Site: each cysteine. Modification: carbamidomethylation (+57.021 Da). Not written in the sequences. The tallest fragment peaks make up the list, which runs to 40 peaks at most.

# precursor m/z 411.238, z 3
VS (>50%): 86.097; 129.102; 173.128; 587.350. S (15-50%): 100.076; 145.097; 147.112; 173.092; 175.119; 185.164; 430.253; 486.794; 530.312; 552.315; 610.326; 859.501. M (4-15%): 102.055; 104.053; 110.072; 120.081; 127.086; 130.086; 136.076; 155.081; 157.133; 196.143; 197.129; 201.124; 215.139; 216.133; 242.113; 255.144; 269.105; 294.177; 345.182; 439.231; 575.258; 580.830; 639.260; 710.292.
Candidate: ATSIGSKPTTLR, 99%
PTMs: none | Formula: C52H94N16O18 | Bond coverage: 6 of 11 | Observed mass: 1230.692 Da
Annotated peaks: {"y1": 175.119, "y5": 587.350, "y5²⁺": 294.177, "y8": 859.501, "y8²⁺": 430.253, "y9²⁺": 486.794, "y10²⁺": 530.312, "y11²⁺": 580.830, "b2": 173.092, "b2-H2O": 155.081, "b3-H2O": 242.113, "a2": 145.097, "int(SI-CO)": 173.128, "int(TL-H2O)": 197.129, "int(SI)": 201.124, "int(TL)": 215.139, "int(SK)": 216.133, "imm(L/I)": 86.097}

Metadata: Source species: Nasonia vitripennis. The proteins were cleaved with trypsin. MS instrument: Q Exactive HF.